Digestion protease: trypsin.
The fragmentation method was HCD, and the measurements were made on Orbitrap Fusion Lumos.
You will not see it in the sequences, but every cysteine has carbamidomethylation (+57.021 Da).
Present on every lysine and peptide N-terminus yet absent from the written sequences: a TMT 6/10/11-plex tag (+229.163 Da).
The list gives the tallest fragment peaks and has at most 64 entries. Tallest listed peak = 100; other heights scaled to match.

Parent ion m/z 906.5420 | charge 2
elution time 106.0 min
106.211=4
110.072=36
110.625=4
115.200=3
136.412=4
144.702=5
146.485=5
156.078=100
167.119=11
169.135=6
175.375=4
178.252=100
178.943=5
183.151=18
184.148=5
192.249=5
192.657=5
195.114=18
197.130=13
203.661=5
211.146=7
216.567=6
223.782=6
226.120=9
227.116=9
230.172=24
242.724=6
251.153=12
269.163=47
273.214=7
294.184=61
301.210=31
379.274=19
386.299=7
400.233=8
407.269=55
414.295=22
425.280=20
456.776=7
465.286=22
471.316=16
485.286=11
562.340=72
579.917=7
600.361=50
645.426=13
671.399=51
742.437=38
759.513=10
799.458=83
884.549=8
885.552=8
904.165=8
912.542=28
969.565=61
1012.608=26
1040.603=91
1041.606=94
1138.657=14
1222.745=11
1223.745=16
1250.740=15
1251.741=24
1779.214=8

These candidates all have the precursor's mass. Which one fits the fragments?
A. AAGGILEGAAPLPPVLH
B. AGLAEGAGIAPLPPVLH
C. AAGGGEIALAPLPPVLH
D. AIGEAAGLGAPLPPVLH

Option D, AIGEAAGLGAPLPPVLH. In terms of matched b and y ions, the counts are 8 for A, 11 for B, 8 for C and 15 for D.

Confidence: very high
Ion assignments: 110.07 [H immonium] | 156.08 [y1] | 167.12 [int. PP-CO] | 169.14 [int. PV-CO] | 183.15 [int. PL-CO] | 195.11 [int. PP] | 197.13 [int. PV] | 211.15 [int. PL] | 226.12 [int. GAP] | 230.17 [tag ion] | 251.15 [y2-H2O] | 269.16 [y2] | 273.21 [a1] | 294.18 [int. PPV] | 301.21 [b1] | 386.30 [a2] | 407.27 [int. LPPV] | 414.30 [b2] | 465.29 [y4] | 471.32 [b3] | 562.34 [y5] | 600.36 [b4] | 671.40 [b5] | 742.44 [b6] | 799.46 [b7] | 884.55 [a8] | 885.55 [a8 M+1] | 912.54 [b8] | 969.57 [b9] | 1012.61 [a10] | 1040.60 [b10] | 1041.61 [b10 M+1] | 1222.75 [a12] | 1223.75 [a12 M+1] | 1250.74 [b12]